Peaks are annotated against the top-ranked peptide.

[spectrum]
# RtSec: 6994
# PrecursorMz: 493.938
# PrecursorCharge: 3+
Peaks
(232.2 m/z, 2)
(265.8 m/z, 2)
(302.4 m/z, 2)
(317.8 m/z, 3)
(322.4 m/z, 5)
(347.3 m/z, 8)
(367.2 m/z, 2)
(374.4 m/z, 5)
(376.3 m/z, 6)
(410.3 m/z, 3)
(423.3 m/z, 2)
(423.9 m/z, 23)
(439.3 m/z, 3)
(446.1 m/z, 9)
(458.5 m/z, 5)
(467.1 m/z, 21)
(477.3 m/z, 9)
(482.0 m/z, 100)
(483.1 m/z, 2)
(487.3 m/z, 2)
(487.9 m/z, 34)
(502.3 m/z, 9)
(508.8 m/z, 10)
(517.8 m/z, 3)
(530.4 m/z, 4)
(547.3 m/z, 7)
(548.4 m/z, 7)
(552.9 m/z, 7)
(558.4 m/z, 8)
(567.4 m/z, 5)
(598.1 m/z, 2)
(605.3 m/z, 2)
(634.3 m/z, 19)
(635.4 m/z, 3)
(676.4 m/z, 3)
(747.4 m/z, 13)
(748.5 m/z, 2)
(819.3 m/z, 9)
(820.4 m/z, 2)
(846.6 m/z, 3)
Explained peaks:
232.2  y2+
347.3  y3+
446.1  y4+
547.3  y5+
634.3  y6+
317.8  y6++
605.3  b3+
676.4  b4+
747.4  b5+
846.6  b6+
423.9  b6++
467.1  b7++
517.8  b8++
567.4  b9++
508.8  b8-H2O++
558.4  b9-H2O++
487.9  prec-H2O+++
635.4  y6+ iso1
748.5  b5+ iso1
Proposed peptide: [+229.1629]-DLFAAVSTVDGR
Probability correct: 99%
PTMs: a TMT 6/10/11-plex tag on the N-terminus
Monoisotopic mass: 1478.7932 Da
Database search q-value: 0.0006

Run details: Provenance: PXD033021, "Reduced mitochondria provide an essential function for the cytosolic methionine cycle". The analysed material came from Paratrimastix pyriformis. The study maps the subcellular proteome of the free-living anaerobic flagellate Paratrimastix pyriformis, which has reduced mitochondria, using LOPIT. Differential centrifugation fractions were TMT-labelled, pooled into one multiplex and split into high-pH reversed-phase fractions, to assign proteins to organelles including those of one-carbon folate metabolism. Experimental condition: material: cells; tmt channels: differential centrifugation subcellular fractions (LOPIT). The protease used was trypsin. Setup: Orbitrap Fusion, CID. Fragment m/z values are accurate only to about 0.5.